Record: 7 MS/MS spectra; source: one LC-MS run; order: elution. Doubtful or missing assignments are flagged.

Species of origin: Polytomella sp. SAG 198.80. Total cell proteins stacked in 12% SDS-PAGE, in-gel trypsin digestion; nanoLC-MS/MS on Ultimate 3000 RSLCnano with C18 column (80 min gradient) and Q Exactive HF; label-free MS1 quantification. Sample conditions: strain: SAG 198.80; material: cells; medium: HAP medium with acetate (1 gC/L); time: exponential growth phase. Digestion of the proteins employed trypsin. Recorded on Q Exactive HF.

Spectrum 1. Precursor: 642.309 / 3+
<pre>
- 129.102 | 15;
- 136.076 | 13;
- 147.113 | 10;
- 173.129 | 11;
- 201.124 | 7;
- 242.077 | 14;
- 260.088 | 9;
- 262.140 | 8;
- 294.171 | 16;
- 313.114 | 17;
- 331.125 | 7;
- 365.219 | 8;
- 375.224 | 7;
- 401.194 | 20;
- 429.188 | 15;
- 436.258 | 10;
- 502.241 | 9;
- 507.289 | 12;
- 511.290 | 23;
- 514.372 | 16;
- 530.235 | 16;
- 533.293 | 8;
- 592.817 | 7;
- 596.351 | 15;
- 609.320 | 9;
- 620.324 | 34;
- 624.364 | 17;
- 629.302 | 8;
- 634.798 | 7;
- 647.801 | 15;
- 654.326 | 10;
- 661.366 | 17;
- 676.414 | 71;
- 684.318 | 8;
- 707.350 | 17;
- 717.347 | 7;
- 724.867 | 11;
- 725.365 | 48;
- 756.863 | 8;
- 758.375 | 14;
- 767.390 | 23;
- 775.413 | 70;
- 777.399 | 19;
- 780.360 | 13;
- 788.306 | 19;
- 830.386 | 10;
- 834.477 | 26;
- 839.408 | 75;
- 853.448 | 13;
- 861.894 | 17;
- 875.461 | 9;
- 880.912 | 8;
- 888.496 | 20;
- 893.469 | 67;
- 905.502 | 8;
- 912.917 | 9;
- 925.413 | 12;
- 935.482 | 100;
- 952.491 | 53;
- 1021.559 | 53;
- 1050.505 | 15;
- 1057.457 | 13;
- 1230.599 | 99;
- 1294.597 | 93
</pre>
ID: VTYAGHPM[Oxidation]DPAFSSALDK isolated at M+2 (fairly confident, 95%)
Molecular formula: C85H127N21O28S
Share of listed intensity explained: 36%
Backbone bonds with an ion: 11 of 17
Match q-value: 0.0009
Protein match: glutaredoxin-dependent peroxiredoxin (PPAR00522_LOCUS1923, A0A7S0UQP9)
Protein positions: 128-145
Peak annotations: 935.482 y9, 1230.599 y12-CH4SO, 1294.597 y12, 620.324 y6, 767.390 y7, 861.894 y16++, 1050.505 y10, 647.801 y12++, 429.188 internal YAGH, 129.102 y1-H2O, 780.360 y15++, 136.076 imm(Y), 173.129 a2, 147.113 y1, 629.302 b6, 262.140 y2, 533.293 y5, 201.124 b2, 375.224 y3

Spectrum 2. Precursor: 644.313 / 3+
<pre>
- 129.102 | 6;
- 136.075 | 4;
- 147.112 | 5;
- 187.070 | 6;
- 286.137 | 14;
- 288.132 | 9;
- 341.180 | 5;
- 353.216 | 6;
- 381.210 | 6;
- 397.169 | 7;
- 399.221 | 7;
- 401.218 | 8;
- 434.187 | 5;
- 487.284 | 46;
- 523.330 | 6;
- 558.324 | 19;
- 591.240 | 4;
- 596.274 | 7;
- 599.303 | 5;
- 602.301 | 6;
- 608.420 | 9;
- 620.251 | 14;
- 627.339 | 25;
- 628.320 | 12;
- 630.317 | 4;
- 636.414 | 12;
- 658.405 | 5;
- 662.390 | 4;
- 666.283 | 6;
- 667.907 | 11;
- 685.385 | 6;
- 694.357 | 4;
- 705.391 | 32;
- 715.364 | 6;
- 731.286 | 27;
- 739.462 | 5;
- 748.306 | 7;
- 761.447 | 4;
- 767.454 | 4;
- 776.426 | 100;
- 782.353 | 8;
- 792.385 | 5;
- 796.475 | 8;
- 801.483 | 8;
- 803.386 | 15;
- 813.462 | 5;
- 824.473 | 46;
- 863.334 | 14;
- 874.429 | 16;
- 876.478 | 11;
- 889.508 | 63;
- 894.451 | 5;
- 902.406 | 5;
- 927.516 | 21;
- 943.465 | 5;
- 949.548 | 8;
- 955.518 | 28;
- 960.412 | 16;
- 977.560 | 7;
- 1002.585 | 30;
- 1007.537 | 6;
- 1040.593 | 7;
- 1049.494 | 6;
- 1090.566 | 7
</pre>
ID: VR[Methyl]PIGVMGMLDQGEGDDK (leaning, 70%)
Peak annotations: 824.473 b8, 955.518 b9, 731.286 y7-NH3, 927.516 a9, 863.334 y8, 620.251 y6, 636.414 b6, 608.420 a6, 748.306 y7, 129.102 y1-H2O, 434.187 y4, 147.112 y1, 739.462 a7, 767.454 b7

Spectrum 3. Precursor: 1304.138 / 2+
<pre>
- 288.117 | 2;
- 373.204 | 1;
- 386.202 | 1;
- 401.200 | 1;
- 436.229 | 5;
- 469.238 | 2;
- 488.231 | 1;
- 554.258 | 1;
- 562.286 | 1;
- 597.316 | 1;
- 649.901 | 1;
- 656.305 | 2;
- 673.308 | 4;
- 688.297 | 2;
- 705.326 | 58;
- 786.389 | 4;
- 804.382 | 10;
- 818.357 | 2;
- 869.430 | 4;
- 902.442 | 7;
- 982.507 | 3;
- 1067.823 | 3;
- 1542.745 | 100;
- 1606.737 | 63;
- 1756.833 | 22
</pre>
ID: TADISGQITLPETTQM[Oxidation]VVPGDNFR isolated at M+1 (fairly confident, 90%)
Molecular formula: C111H180N30O40S
Share of listed intensity explained: 83%
Backbone bonds with an ion: 8 of 23
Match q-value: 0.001
Protein match: Elongation factor Tu (PPAR00522_LOCUS2079, A0A7S0UPJ5)
Protein positions: 368-391
Peak annotations: 1542.745 y14-CH4SO, 1606.737 y14, 705.326 y6, 436.229 y3, 673.308 b7, 869.430 b9-H2O, 786.389 b8, 982.507 b10-H2O, 688.297 y6-NH3, 288.117 b3, 386.202 internal ISGQ, 401.200 b4, 373.204 a4, 488.231 b5

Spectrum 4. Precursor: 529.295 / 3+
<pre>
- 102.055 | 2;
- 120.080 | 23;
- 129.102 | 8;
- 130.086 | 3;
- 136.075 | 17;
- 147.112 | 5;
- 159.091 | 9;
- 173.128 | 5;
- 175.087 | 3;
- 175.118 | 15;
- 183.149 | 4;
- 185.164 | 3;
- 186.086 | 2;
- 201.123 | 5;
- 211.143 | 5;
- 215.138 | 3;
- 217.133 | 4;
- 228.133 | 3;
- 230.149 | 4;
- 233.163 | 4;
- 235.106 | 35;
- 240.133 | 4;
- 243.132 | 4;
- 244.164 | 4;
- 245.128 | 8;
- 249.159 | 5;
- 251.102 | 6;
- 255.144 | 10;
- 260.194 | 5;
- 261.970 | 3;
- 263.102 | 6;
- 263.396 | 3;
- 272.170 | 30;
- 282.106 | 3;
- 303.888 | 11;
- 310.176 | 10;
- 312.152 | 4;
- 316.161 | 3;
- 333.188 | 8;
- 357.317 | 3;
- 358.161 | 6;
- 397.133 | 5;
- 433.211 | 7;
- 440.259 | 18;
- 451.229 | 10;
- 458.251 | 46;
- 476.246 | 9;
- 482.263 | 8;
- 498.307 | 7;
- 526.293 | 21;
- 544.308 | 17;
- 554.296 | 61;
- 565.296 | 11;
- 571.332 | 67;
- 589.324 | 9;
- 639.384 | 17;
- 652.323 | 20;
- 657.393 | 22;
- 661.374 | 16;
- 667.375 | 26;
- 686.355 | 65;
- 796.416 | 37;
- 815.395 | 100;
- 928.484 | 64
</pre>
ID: TKVNTLLEDIWPR isolated at M+1 (confident, 99%)
Molecular formula: C72H117N19O21
Share of listed intensity explained: 52%
Backbone bonds with an ion: 9 of 12
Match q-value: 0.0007
Protein match: glucose-1-phosphate adenylyltransferase (PPAR00522_LOCUS6179, A0A6U0V060)
Protein positions: 69-81
Peak annotations: 815.395 y6, 571.332 y4, 686.355 y5, 928.484 y7, 458.251 y3, 272.170 y2, 657.393 b6, 526.293 b5-H2O, 544.308 b5, 639.384 b6-H2O, 175.118 y1, 255.144 y2-NH3, 159.091 imm(W), 358.161 internal LED, 243.132 internal LE, 230.149 b2, 215.138 internal TL, 102.055 imm(E)

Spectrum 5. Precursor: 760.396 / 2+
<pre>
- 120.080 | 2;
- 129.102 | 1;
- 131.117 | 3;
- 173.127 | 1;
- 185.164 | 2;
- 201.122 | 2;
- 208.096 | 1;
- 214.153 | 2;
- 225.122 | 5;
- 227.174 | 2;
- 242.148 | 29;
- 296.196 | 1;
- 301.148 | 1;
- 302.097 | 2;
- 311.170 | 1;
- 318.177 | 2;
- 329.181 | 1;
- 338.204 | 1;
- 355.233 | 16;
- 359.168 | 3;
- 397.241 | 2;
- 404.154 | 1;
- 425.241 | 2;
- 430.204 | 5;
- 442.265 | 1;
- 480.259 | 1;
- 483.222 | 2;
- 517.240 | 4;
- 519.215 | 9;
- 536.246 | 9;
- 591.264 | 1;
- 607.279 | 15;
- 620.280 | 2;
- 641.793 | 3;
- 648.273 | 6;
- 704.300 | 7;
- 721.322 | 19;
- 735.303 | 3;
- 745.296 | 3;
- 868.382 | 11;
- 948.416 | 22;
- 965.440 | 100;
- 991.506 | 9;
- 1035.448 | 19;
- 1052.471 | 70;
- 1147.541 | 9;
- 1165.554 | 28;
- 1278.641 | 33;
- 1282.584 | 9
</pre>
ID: LQLLSPFNAW[Dioxidation]NGK (fairly confident, 90%)
Molecular formula: C70H106N18O20
Share of listed intensity explained: 89%
Backbone bonds with an ion: 9 of 12
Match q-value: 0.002
Peak annotations: 965.440 y8, 1052.471 y9, 1278.641 y11, 242.148 b2, 1165.554 y10, 948.416 y8-NH3, 721.322 y6, 1035.448 y9-NH3, 355.233 b3, 607.279 y5, 868.382 y7, 536.246 y4, 519.215 y4-NH3, 1147.541 y10-H2O, 704.300 y6-NH3, 648.273 internal PFNAW[Dioxidation], 430.204 internal PFNA, 225.122 b2-NH3, 359.168 internal PFN, 483.222 y8++, 227.174 internal LL, 214.153 a2, 120.080 imm(F), 201.122 internal LS, 318.177 y3, 442.265 internal QLLS, 338.204 b3-NH3, 129.102 y1-H2O, 404.154 internal NAW[Dioxidation], 173.127 internal LS-CO, 301.148 y3-NH3

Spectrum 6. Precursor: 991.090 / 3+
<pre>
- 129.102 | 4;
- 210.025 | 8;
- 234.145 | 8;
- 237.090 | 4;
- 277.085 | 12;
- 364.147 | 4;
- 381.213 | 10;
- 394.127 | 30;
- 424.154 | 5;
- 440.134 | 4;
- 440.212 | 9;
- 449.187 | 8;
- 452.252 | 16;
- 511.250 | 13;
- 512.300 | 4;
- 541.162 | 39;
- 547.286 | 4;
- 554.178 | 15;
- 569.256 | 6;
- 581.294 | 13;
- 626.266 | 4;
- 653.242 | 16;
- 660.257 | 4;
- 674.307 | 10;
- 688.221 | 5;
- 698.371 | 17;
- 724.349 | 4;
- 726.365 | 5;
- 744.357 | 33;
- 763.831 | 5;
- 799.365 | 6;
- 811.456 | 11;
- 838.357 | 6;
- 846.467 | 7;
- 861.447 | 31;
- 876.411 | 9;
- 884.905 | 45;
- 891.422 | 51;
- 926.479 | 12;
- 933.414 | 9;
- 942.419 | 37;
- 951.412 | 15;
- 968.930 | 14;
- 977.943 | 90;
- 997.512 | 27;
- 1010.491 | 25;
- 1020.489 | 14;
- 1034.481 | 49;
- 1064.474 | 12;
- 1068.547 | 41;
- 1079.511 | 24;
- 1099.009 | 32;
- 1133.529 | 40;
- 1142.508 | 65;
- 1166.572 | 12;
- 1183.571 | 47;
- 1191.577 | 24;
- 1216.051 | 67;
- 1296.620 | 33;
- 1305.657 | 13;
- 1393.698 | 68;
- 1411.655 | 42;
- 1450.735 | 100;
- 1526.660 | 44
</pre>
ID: C[Trioxidation]LEM[Oxidation]FSEIADNKDDYNKFYEAFSK (fairly confident, 85%)
Molecular formula: C130H187N29O47S2
Share of listed intensity explained: 57%
Backbone bonds with an ion: 17 of 23
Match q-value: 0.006
Protein match: Histidine kinase/HSP90-like ATPase domain-containing protein (PPAR00522_LOCUS4329, A0A7S0YC02)
Protein positions: 389-412
Peak annotations: 977.943 y16++, 1216.051 y20++, 1142.508 y19++, 891.422 y7, 1034.481 y17++, 884.905 y14++, 1526.660 y12, 1411.655 y11, 1133.529 y19-H2O++, 541.162 b4, 942.419 y15++, 1296.620 y10, 744.357 y6, 1099.009 y18++, 394.127 b3, 452.252 y4, 968.930 y16-H2O++, 581.294 y5, 277.085 internal EM[Oxidation], 381.213 y3, 933.414 y15-H2O++, 876.411 y14-NH3++, 234.145 y2, 763.831 y12++, 424.154 internal EM[Oxidation]F, 688.221 b5, 364.147 internal FSE, 129.102 y1-H2O, 237.090 a2

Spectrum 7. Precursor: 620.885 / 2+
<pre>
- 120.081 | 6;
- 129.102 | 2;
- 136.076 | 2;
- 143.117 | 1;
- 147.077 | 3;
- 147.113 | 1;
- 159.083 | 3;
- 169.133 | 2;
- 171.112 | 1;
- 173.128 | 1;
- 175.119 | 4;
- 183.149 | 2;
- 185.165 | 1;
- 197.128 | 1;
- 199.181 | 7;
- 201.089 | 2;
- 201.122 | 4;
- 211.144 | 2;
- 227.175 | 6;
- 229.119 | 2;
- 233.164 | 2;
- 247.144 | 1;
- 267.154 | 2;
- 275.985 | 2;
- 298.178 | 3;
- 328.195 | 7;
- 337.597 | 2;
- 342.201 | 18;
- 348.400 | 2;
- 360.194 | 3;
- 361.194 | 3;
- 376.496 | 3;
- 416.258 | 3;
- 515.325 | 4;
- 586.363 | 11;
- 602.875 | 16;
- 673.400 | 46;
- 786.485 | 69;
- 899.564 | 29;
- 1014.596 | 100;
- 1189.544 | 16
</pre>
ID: ILDLN[Deamidated]LKAAIR (doubtful, 35%)
Peak annotations: 1014.596 y9, 786.485 y7, 899.564 y8, 342.201 b3, 199.181 a2, 227.175 b2, 175.119 y1, 201.122 internal LD-CO, 229.119 internal LD